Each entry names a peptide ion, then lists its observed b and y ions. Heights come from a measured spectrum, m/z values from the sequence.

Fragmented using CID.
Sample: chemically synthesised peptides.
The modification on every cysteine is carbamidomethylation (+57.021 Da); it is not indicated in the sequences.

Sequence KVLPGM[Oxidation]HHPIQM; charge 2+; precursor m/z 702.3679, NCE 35
	228.17 (5) (b(2))
	278.12 (101) (y(2))
	341.25 (285) (b(3))
	390.22 (3) (b(7)²⁺)
	391.20 (17) (y(3))
	438.31 (24) (b(4))
	455.21 (14) (y(7)²⁺)
	458.74 (31) (b(8)²⁺)
	483.72 (31) (y(8)²⁺)
	488.25 (378) (y(4))
	495.33 (23) (b(5))
	507.27 (32) (b(9)²⁺)
	532.24 (184) (y(9)²⁺)
	563.81 (240) (b(10)²⁺)
	588.79 (348) (y(10)²⁺)
	625.31 (116) (y(5))
	627.84 (783) (b(11)²⁺)
	638.32 (335) (y(11)²⁺)
	642.36 (69) (b(6))
	762.37 (71) (y(6))
	779.42 (131) (b(7))
	909.41 (34) (y(7))
	916.48 (601) (b(8))
	966.43 (52) (y(8))
	1013.53 (33) (b(9))
	1063.48 (999) (y(9))
	1126.62 (258) (b(10))
	1176.57 (87) (y(10))
	1254.68 (13) (b(11))
	1275.63 (46) (y(11))

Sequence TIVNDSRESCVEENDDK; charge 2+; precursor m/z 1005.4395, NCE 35
	314.21 (27) (b(3))
	377.17 (78) (y(3))
	428.25 (9) (b(4))
	458.23 (11) (b(8)²⁺)
	491.21 (316) (y(4))
	543.28 (115) (b(5))
	548.22 (3) (y(9)²⁺)
	612.74 (8) (y(10)²⁺)
	620.25 (434) (y(5))
	630.31 (12) (b(6))
	631.30 (15) (b(11)²⁺)
	695.82 (16) (b(12)²⁺)
	734.30 (849) (y(12)²⁺)
	749.29 (530) (y(6))
	760.34 (28) (b(13)²⁺)
	786.41 (207) (b(7))
	791.82 (82) (y(13)²⁺)
	817.36 (28) (b(14)²⁺)
	848.36 (479) (y(7))
	848.84 (479) (y(14)²⁺)
	874.87 (36) (b(15)²⁺)
	898.37 (793) (y(15)²⁺)
	915.45 (297) (b(8))
	932.39 (119) (b(16)²⁺)
	954.92 (62) (y(16)²⁺)
	1008.39 (7) (y(8))
	1095.43 (283) (y(9))
	1162.52 (307) (b(10))
	1224.47 (180) (y(10))
	1261.58 (902) (b(11))
	1380.57 (46) (y(11))
	1390.63 (996) (b(12))
	1467.60 (639) (y(12))
	1519.67 (766) (b(13))
	1582.63 (81) (y(13))
	1633.71 (200) (b(14))
	1696.67 (118) (y(14))
	1748.74 (999) (b(15))
	1795.74 (56) (y(15))
	1863.77 (410) (b(16))

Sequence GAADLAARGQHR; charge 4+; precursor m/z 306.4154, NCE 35
	129.07 (94) (b(2))
	166.42 (4) (y(4)³⁺)
	175.12 (13) (y(1))
	200.10 (11) (b(3))
	220.62 (5) (y(3)²⁺)
	242.14 (7) (y(6)³⁺)
	249.13 (7) (y(4)²⁺)
	265.82 (9) (y(7)³⁺)
	312.18 (3) (y(2))
	315.13 (12) (b(4))
	327.18 (8) (y(5)²⁺)
	341.85 (72) (y(9)³⁺)
	350.18 (10) (b(11)³⁺)
	362.70 (112) (y(6)²⁺)
	363.70 (7) (b(8)²⁺)
	365.53 (999) (y(10)³⁺)
	389.21 (19) (y(11)³⁺)
	392.21 (3) (b(9)²⁺)
	398.22 (91) (y(7)²⁺)
	428.21 (8) (b(5))
	454.76 (111) (y(8)²⁺)
	497.26 (1) (y(4))
	499.25 (1) (b(6))
	512.28 (29) (y(9)²⁺)
	547.79 (1) (y(10)²⁺)

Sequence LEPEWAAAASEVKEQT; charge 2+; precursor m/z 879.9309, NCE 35
	248.12 (3) (y(2))
	340.19 (4) (b(3))
	377.17 (11) (y(3))
	446.22 (1) (y(8)²⁺)
	469.23 (17) (b(4))
	505.26 (151) (y(4))
	517.26 (1) (y(10)²⁺)
	604.33 (90) (y(5))
	655.31 (54) (b(5))
	691.85 (8) (b(13)²⁺)
	710.34 (5) (y(13)²⁺)
	726.35 (93) (b(6))
	733.37 (71) (y(6))
	756.37 (41) (b(14)²⁺)
	758.87 (999) (y(14)²⁺)
	797.38 (114) (b(7))
	820.40 (860) (b(15)²⁺)
	820.40 (860) (y(7))
	823.39 (22) (y(15)²⁺)
	868.42 (88) (b(8))
	891.44 (132) (y(8))
	939.46 (195) (b(9))
	962.48 (160) (y(9))
	1026.49 (62) (b(10))
	1033.52 (146) (y(10))
	1104.55 (112) (y(11))
	1155.53 (59) (b(11))
	1254.60 (209) (b(12))
	1290.63 (58) (y(12))
	1382.70 (63) (b(13))
	1419.68 (6) (y(13))
	1511.74 (106) (b(14))
	1516.73 (52) (y(14))
	1639.80 (3) (b(15))
	1645.77 (1) (y(15))

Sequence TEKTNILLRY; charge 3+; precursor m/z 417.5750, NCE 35
	182.08 (126) (y(1))
	226.14 (19) (y(3)²⁺)
	231.10 (62) (b(2))
	282.68 (197) (y(4)²⁺)
	287.65 (13) (b(5)²⁺)
	338.18 (74) (y(2))
	339.22 (46) (y(5)²⁺)
	344.19 (264) (b(6)²⁺)
	359.19 (9) (b(3))
	396.24 (3) (y(6)²⁺)
	400.73 (290) (b(7)²⁺)
	446.77 (4) (y(7)²⁺)
	451.27 (999) (y(3))
	457.27 (41) (b(8)²⁺)
	460.24 (4) (b(4))
	510.81 (200) (y(8)²⁺)
	535.32 (32) (b(9)²⁺)
	564.35 (679) (y(4))
	574.28 (175) (b(5))
	575.33 (111) (y(9)²⁺)
	677.43 (15) (y(5))
	687.37 (371) (b(6))
	791.48 (1) (y(6))
	800.45 (18) (b(7))
	892.53 (2) (y(7))

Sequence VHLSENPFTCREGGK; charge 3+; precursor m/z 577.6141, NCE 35
	204.13 (8) (y(2))
	219.13 (2) (b(4)²⁺)
	237.13 (117) (b(2))
	261.16 (16) (y(3))
	283.65 (2) (b(5)²⁺)
	340.67 (4) (b(6)²⁺)
	350.22 (51) (b(3))
	389.20 (13) (b(7)²⁺)
	390.20 (10) (y(4))
	404.19 (7) (y(7)²⁺)
	437.25 (8) (b(4))
	462.73 (12) (b(8)²⁺)
	477.73 (17) (y(8)²⁺)
	513.26 (35) (b(9)²⁺)
	526.25 (76) (y(9)²⁺)
	546.30 (41) (y(5))
	566.29 (193) (b(5))
	583.27 (36) (y(10)²⁺)
	593.27 (6) (b(10)²⁺)
	647.80 (28) (y(11)²⁺)
	671.32 (19) (b(11)²⁺)
	680.34 (44) (b(6))
	691.31 (267) (y(12)²⁺)
	706.33 (23) (y(6))
	735.84 (32) (b(12)²⁺)
	747.85 (999) (y(13)²⁺)
	764.35 (11) (b(13)²⁺)
	777.39 (9) (b(7))
	792.86 (22) (b(14)²⁺)
	807.38 (43) (y(7))
	816.38 (26) (y(14)²⁺)
	924.46 (4) (b(8))
	954.45 (7) (y(8))
	1025.51 (9) (b(9))
	1051.50 (8) (y(9))
	1165.54 (2) (y(10))
	1294.58 (1) (y(11))
	1381.62 (1) (y(12))

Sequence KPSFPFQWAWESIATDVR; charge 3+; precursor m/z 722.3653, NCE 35
	226.15 (19) (b(2))
	274.19 (281) (y(2))
	279.16 (9) (b(5)²⁺)
	313.19 (7) (b(3))
	381.21 (7) (y(7)²⁺)
	389.21 (130) (y(3))
	416.72 (14) (b(7)²⁺)
	445.73 (8) (y(8)²⁺)
	460.26 (152) (b(4))
	490.26 (455) (y(4))
	509.76 (29) (b(8)²⁺)
	538.77 (120) (y(9)²⁺)
	545.28 (160) (b(9)²⁺)
	557.31 (19) (b(5))
	561.30 (999) (y(5))
	574.29 (30) (y(10)²⁺)
	638.32 (162) (b(10)²⁺)
	667.33 (39) (y(11)²⁺)
	674.38 (229) (y(6))
	702.84 (437) (b(11)²⁺)
	704.38 (360) (b(6))
	731.36 (23) (y(12)²⁺)
	746.36 (168) (b(12)²⁺)
	761.42 (456) (y(7))
	802.90 (441) (b(13)²⁺)
	804.89 (34) (y(13)²⁺)
	832.44 (54) (b(7))
	838.42 (310) (b(14)²⁺)
	853.42 (61) (y(14)²⁺)
	888.94 (64) (b(15)²⁺)
	890.46 (386) (y(8))
	926.95 (22) (y(15)²⁺)
	946.45 (349) (b(16)²⁺)
	970.47 (30) (y(16)²⁺)
	1018.51 (64) (b(8))
	1076.54 (204) (y(9))
	1089.55 (126) (b(9))
	1147.57 (89) (y(10))
	1275.63 (32) (b(10))
	1333.65 (10) (y(11))
	1404.67 (16) (b(11))
	1461.71 (2) (y(12))
	1491.71 (1) (b(12))
	1604.79 (1) (b(13))
	1705.83 (1) (y(14))

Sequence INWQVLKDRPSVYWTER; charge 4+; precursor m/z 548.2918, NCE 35
	175.12 (57) (y(1))
	203.11 (11) (y(3)²⁺)
	228.13 (241) (b(2))
	296.15 (100) (y(4)²⁺)
	304.16 (82) (y(2))
	377.68 (102) (y(5)²⁺)
	385.22 (12) (b(9)³⁺)
	398.54 (10) (y(9)³⁺)
	405.21 (499) (y(3))
	414.21 (35) (b(3))
	417.57 (17) (b(10)³⁺)
	427.21 (12) (y(6)²⁺)
	441.76 (17) (b(7)²⁺)
	446.58 (34) (b(11)³⁺)
	479.61 (117) (b(12)³⁺)
	499.28 (21) (b(8)²⁺)
	517.28 (49) (y(12)³⁺)
	519.26 (96) (y(8)²⁺)
	533.96 (131) (b(13)³⁺)
	577.33 (12) (b(9)²⁺)
	591.29 (561) (y(4))
	592.98 (276) (y(14)³⁺)
	595.99 (116) (b(14)³⁺)
	597.31 (70) (y(9)²⁺)
	641.34 (40) (b(5))
	654.82 (58) (y(10)²⁺)
	669.37 (67) (b(11)²⁺)
	718.87 (999) (y(11)²⁺)
	718.90 (999) (b(12)²⁺)
	754.35 (98) (y(5))
	754.42 (98) (b(6))
	775.41 (92) (y(12)²⁺)
	800.44 (611) (b(13)²⁺)
	824.94 (97) (y(13)²⁺)
	853.42 (15) (y(6))
	882.52 (3) (b(7))
	888.97 (41) (y(14)²⁺)
	893.48 (58) (b(14)²⁺)
	940.45 (2) (y(7))
	944.00 (14) (b(15)²⁺)
	982.01 (5) (y(15)²⁺)
	997.55 (2) (b(8))
	1008.52 (1) (b(16)²⁺)
	1037.51 (13) (y(8))
	1153.65 (1) (b(9))
	1193.61 (1) (y(9))

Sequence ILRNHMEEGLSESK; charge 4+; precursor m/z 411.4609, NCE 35
	147.11 (22) (y(1))
	182.10 (4) (y(3)²⁺)
	192.14 (1) (b(3)²⁺)
	212.13 (3) (b(5)³⁺)
	225.61 (144) (y(4)²⁺)
	227.18 (57) (b(2))
	234.14 (72) (y(2))
	249.16 (8) (b(4)²⁺)
	255.81 (2) (b(6)³⁺)
	282.16 (22) (y(5)²⁺)
	298.83 (5) (b(7)³⁺)
	310.67 (71) (y(6)²⁺)
	317.69 (62) (b(5)²⁺)
	341.84 (68) (b(8)³⁺)
	360.85 (57) (b(9)³⁺)
	363.19 (59) (y(3))
	375.19 (10) (y(7)²⁺)
	383.21 (84) (b(6)²⁺)
	383.28 (84) (b(3))
	398.54 (323) (b(10)³⁺)
	420.86 (3) (y(11)³⁺)
	427.55 (82) (b(11)³⁺)
	447.73 (45) (b(7)²⁺)
	450.22 (426) (y(4))
	472.89 (121) (y(12)³⁺)
	497.32 (10) (b(4))
	499.58 (56) (b(13)³⁺)
	512.26 (78) (b(8)²⁺)
	540.77 (999) (b(9)²⁺)
	563.30 (9) (y(5))
	597.31 (243) (b(10)²⁺)
	620.33 (4) (y(6))
	630.78 (1) (y(11)²⁺)
	634.38 (18) (b(5))
	640.82 (14) (b(11)²⁺)
	705.35 (7) (b(12)²⁺)
	708.83 (7) (y(12)²⁺)
	749.37 (2) (y(7))
	1080.53 (1) (b(9))

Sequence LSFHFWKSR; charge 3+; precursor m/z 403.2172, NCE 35
	175.12 (11) (y(1))
	195.63 (2) (y(3)²⁺)
	201.12 (188) (b(2))
	243.13 (3) (b(4)²⁺)
	262.15 (30) (y(2))
	288.67 (21) (y(4)²⁺)
	348.19 (6) (b(3))
	362.20 (29) (y(5)²⁺)
	390.25 (33) (y(3))
	430.73 (110) (y(6)²⁺)
	473.75 (11) (b(7)²⁺)
	485.25 (14) (b(4))
	504.26 (753) (y(7)²⁺)
	517.27 (12) (b(8)²⁺)
	547.78 (999) (y(8)²⁺)
	576.33 (31) (y(4))
	632.32 (8) (b(5))
	723.39 (36) (y(5))
	818.40 (4) (b(6))
	860.45 (2) (y(6))
	946.49 (1) (b(7))

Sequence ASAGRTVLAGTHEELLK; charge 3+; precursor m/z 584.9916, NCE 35
	187.14 (13) (y(3)²⁺)
	222.12 (9) (b(5)²⁺)
	230.11 (13) (b(3))
	251.67 (8) (y(4)²⁺)
	260.20 (29) (y(2))
	287.14 (7) (b(4))
	316.19 (11) (y(5)²⁺)
	322.18 (35) (b(7)²⁺)
	373.28 (115) (y(3))
	378.72 (33) (b(8)²⁺)
	384.72 (274) (y(6)²⁺)
	414.24 (49) (b(9)²⁺)
	435.24 (68) (y(7)²⁺)
	442.75 (31) (b(10)²⁺)
	443.24 (32) (b(5))
	463.75 (228) (y(8)²⁺)
	493.27 (97) (b(11)²⁺)
	499.27 (237) (y(9)²⁺)
	502.32 (68) (y(4))
	544.28 (58) (b(6))
	555.81 (177) (y(10)²⁺)
	561.80 (163) (b(12)²⁺)
	605.35 (28) (y(11)²⁺)
	626.33 (87) (b(13)²⁺)
	631.37 (214) (y(5))
	643.35 (183) (b(7))
	655.87 (73) (y(12)²⁺)
	690.85 (467) (b(14)²⁺)
	733.92 (121) (y(13)²⁺)
	747.39 (999) (b(15)²⁺)
	756.44 (208) (b(8))
	762.43 (208) (y(14)²⁺)
	768.43 (219) (y(6))
	797.95 (286) (y(15)²⁺)
	803.93 (742) (b(16)²⁺)
	827.47 (191) (b(9))
	841.47 (64) (y(16)²⁺)
	869.47 (62) (y(7))
	884.49 (81) (b(10))
	926.49 (238) (y(8))
	985.54 (94) (b(11))
	997.53 (113) (y(9))
	1110.62 (21) (y(10))
	1122.60 (5) (b(12))

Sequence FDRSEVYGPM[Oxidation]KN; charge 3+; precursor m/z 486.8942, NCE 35
	210.11 (1) (b(3)²⁺)
	253.13 (180) (y(4)²⁺)
	253.62 (180) (b(4)²⁺)
	261.16 (70) (y(2))
	263.10 (42) (b(2))
	281.64 (410) (y(5)²⁺)
	318.14 (34) (b(5)²⁺)
	363.17 (999) (y(6)²⁺)
	367.68 (247) (b(6)²⁺)
	408.19 (32) (y(3))
	412.70 (64) (y(7)²⁺)
	419.20 (20) (b(3))
	449.21 (588) (b(7)²⁺)
	477.22 (4) (y(8)²⁺)
	477.72 (293) (b(8)²⁺)
	505.24 (671) (y(4))
	506.24 (179) (b(4))
	520.74 (3) (y(9)²⁺)
	526.25 (14) (b(9)²⁺)
	562.27 (891) (y(5))
	598.79 (20) (y(10)²⁺)
	599.76 (130) (b(10)²⁺)
	635.28 (147) (b(5))
	656.30 (19) (y(11)²⁺)
	663.81 (148) (b(11)²⁺)
	725.33 (317) (y(6))
	734.35 (580) (b(6))
	824.40 (12) (y(7))
	897.41 (215) (b(7))
	953.44 (1) (y(8))
	954.43 (81) (b(8))
	1051.48 (1) (b(9))
	1196.57 (1) (y(10))
	1198.52 (4) (b(10))

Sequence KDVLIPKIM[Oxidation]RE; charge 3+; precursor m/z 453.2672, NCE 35
	148.06 (4) (y(1))
	172.10 (1) (b(3)²⁺)
	226.10 (119) (y(3)²⁺)
	244.13 (28) (b(2))
	282.64 (89) (y(4)²⁺)
	285.19 (1) (b(5)²⁺)
	304.16 (16) (y(2))
	333.71 (1) (b(6)²⁺)
	343.20 (20) (b(3))
	346.69 (27) (y(5)²⁺)
	395.22 (641) (y(6)²⁺)
	397.76 (6) (b(7)²⁺)
	451.20 (1) (y(3))
	451.76 (5) (y(7)²⁺)
	454.30 (1) (b(8)²⁺)
	456.28 (15) (b(4))
	508.30 (129) (y(8)²⁺)
	527.82 (2) (b(9)²⁺)
	557.84 (278) (y(9)²⁺)
	564.28 (191) (y(4))
	569.37 (141) (b(5))
	605.87 (35) (b(10)²⁺)
	615.35 (999) (y(10)²⁺)
	666.42 (10) (b(6))
	692.38 (41) (y(5))
	789.43 (287) (y(6))
	794.51 (17) (b(7))
	902.51 (16) (y(7))
	1015.60 (4) (y(8))

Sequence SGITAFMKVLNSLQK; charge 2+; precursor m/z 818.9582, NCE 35
	258.14 (96) (b(3))
	275.17 (88) (y(2))
	359.19 (68) (b(4))
	388.26 (81) (y(3))
	401.25 (7) (y(7)²⁺)
	418.72 (8) (b(8)²⁺)
	430.23 (119) (b(5))
	465.29 (35) (y(8)²⁺)
	468.25 (14) (b(9)²⁺)
	475.29 (204) (y(4))
	577.30 (233) (b(6))
	581.82 (19) (b(11)²⁺)
	589.33 (438) (y(5))
	604.35 (105) (y(10)²⁺)
	625.33 (45) (b(12)²⁺)
	639.87 (191) (y(11)²⁺)
	681.88 (82) (b(13)²⁺)
	690.39 (632) (y(12)²⁺)
	702.41 (660) (y(6))
	708.34 (180) (b(7))
	745.91 (37) (b(14)²⁺)
	746.93 (75) (y(13)²⁺)
	775.44 (46) (y(14)²⁺)
	801.48 (999) (y(7))
	836.43 (91) (b(8))
	929.58 (797) (y(8))
	935.50 (500) (b(9))
	1048.59 (490) (b(10))
	1060.62 (891) (y(9))
	1162.63 (198) (b(11))
	1207.69 (830) (y(10))
	1249.66 (99) (b(12))
	1278.72 (265) (y(11))
	1362.74 (207) (b(13))
	1379.77 (159) (y(12))
	1490.80 (118) (b(14))
	1492.86 (21) (y(13))